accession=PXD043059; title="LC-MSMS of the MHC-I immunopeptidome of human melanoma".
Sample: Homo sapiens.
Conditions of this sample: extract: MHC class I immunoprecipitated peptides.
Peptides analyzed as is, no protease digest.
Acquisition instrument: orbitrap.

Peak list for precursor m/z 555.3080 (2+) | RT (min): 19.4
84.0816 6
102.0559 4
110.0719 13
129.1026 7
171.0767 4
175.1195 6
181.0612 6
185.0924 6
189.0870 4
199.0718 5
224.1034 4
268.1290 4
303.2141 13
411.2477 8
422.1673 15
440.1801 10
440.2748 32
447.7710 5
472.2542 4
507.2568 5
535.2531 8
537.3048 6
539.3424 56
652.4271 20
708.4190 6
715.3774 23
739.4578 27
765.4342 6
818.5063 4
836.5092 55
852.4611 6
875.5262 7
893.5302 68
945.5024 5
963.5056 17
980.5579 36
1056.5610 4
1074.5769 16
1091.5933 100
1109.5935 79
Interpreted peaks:
m/z 84.0816: imm. K-NH3
m/z 102.0559: a1
m/z 110.0719: imm. H
m/z 129.1026: y1-H2O
m/z 185.0924: int. PS
m/z 189.0870: a2
m/z 199.0718: b2-H2O
m/z 303.2141: y2
m/z 440.1801: b5-H2O
m/z 440.2748: y3
m/z 539.3424: y4
m/z 652.4271: y5
m/z 739.4578: y6
m/z 818.5063: y7-H2O
m/z 836.5092: y7
m/z 875.5262: y8-H2O
m/z 893.5302: y8
m/z 945.5024: b9-H2O
m/z 963.5056: b9
m/z 980.5579: y9
Potential peptides:
#1 ESGPSIVHRK [very high, 99%]
Precursor mass error: +2.3 ppm
Explained intensity: 56%
Bond coverage: 9 of 9
Residues whose order the peaks leave open: none